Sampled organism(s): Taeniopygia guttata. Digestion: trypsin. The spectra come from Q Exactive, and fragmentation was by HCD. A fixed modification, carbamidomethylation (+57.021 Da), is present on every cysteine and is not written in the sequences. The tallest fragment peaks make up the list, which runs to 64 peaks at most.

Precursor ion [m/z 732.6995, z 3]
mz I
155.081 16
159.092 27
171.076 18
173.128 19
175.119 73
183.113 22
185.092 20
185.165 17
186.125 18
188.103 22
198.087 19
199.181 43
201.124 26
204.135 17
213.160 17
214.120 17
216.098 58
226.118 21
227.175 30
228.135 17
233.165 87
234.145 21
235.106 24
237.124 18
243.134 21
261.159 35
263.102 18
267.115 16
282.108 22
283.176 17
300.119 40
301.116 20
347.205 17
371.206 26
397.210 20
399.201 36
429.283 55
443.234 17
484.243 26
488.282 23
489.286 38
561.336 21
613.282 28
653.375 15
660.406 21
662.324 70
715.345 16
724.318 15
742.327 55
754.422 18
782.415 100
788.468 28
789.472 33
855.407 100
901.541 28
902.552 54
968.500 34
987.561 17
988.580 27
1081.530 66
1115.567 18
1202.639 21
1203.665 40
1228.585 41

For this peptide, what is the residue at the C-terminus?
Residue: lysine (K).

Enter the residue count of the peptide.
Peptide length = 20 residues.

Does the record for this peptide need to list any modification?
No, there is none to report.

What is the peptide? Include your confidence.
GAASRPLEPSDFILEESYSK, 99%

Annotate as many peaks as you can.
y2	234.145
int. PSD-H2O	282.108
int. PSD	300.119
y3	397.210
b5	443.234
y4	484.243
y5	613.282
b7	653.375
y6-H2O	724.318
y6	742.327
a8	754.422
b8	782.415
y7	855.407
y8	968.500
b11	1081.530
y9	1115.567
b12	1228.585

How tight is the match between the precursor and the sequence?
m/z (calc) = 732.6988; error = +0.9 ppm.